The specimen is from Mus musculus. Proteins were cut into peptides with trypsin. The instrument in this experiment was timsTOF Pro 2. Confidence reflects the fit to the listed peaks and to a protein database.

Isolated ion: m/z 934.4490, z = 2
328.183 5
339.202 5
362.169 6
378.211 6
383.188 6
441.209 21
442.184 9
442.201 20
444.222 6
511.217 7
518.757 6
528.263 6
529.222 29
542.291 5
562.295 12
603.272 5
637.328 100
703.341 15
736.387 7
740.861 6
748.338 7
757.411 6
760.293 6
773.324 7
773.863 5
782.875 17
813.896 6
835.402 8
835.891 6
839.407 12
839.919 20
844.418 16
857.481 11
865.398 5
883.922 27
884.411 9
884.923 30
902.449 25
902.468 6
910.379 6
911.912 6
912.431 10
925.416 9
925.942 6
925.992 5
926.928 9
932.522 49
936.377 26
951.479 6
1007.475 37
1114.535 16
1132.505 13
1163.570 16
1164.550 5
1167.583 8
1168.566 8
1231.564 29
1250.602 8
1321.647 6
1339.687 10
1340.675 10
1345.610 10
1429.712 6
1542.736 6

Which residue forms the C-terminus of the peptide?
G, that is, glycine.

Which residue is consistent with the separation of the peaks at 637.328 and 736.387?
The observed gap, 99.059, agrees with the residue mass of valine (V), 99.068.

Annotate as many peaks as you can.
441.209: y4
637.328: y6 +PV
736.387: y7 +V
932.522: y9 +PV
1339.687: y12 +PM(ox)Y
835.402: y15^2 +QDS
883.922: y16^2 +P
442.201: b4
529.222: b5 +S
773.324: b7 +PM(ox)
936.377: b8 +Y
1132.505: b10 +PV
1231.564: b11 +V
782.875: b14^2 +PVH
839.407: b15^2 +L
1321.647: y12-18
511.217: b5-18
773.863: b14-18^2
902.449: prec-64^2
925.942: prec-17^2
562.295: internal PVHLD

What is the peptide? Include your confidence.
TPQDSPM(ox)YPVVPVHLDG [0.90]; or TPQDSP(ox)MYPVVPVHLDG [0.05]
These differ only in where the modification sits.